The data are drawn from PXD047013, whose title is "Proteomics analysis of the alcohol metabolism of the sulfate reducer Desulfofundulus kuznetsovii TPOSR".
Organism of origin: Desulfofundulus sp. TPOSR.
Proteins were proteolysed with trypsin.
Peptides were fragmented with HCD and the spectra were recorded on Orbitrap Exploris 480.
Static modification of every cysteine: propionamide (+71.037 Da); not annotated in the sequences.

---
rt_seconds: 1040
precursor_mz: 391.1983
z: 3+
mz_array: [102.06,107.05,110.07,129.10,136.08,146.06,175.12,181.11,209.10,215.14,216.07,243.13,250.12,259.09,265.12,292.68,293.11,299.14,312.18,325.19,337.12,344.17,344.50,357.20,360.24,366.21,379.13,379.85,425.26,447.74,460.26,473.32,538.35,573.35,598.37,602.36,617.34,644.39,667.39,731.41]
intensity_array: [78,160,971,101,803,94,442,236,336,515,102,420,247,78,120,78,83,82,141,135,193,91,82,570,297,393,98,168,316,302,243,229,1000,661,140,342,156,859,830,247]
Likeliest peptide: NYYEEIGKR (0.99)
Molecular formula: C52H78N14O17 | Theoretical neutral mass: 1170.5669 Da | Precursor error: +5.2 ppm | Intensity explained: 32% | Bond coverage: 6 of 8 | From protein: Repressor LexA (SAMN02745219_02861, A0A1M6KEX5) | Residues whose order the peaks leave open: N1-Y2, G7-K8
Identified fragments:
  175.12 y1
  360.24 y3
  473.32 y4
  602.36 y5
  731.41 y6
  366.21 y6 2+
  447.74 y7 2+
  292.68 y5-H2O 2+
  357.20 y6-H2O 2+
  250.12 a2
  102.06 Imm-E
  136.08 Imm-Y